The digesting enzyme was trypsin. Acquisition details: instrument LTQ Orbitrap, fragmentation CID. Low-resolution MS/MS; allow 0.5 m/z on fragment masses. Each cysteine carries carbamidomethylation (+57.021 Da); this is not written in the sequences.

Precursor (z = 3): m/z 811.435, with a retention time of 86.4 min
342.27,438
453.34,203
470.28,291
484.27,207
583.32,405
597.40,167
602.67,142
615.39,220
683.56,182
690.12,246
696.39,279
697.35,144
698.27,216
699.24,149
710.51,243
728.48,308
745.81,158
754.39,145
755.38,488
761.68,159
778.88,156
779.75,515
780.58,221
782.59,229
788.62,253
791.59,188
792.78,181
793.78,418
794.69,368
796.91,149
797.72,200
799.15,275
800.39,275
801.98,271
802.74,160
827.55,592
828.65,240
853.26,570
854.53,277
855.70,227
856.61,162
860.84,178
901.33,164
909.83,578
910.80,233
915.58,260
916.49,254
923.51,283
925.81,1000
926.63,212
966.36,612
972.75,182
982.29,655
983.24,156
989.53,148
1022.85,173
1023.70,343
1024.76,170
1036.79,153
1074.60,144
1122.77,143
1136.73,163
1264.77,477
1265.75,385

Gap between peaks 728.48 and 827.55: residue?
Gap 99.07: valine (V), residue mass 99.07.

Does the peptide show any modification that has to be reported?
No, nothing to report.

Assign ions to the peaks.
342.27 [y3 +GEH]; 470.28 [y4 +Q]; 583.32 [y5 +L]; 696.39 [y6 +L]; 923.51 [y8 +VQ]; 1036.79 [y9 +I]; 853.26 [y16++]; 909.83 [y17++ +I]; 966.36 [y18++ +I]; 1022.85 [y19++ +I]; 615.39 [b6]; 728.48 [b7 +I]; 827.55 [b8 +V]; 925.81 [b18++]; 982.29 [b19++ +L]; 1074.60 [b21++ +QG]; 484.27 [b5-H2O]; 597.40 [b6-H2O]; 690.12 [b14-H2O++]; 710.51 [b7-H2O or y13-H2O++]; 755.38 [b15++ or y14++]; 697.35 [y6 iso1]; 828.65 [b8 iso1]

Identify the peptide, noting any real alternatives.
EDGSIIIVPATQTAIVQLLQGEH (confidence 0.99)

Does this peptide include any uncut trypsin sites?
None.

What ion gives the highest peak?
It is b18++ at m/z 925.81: the first 18 residues (EDGSIIIVPATQTAIVQL), charge 2+.

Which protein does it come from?
WD repeat-containing protein 7 (Wdr7, Q920I9), residues 426 to 448.

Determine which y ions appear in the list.
y3, y4, y5, y6, y8, y9, y16, y17, y18 and y19.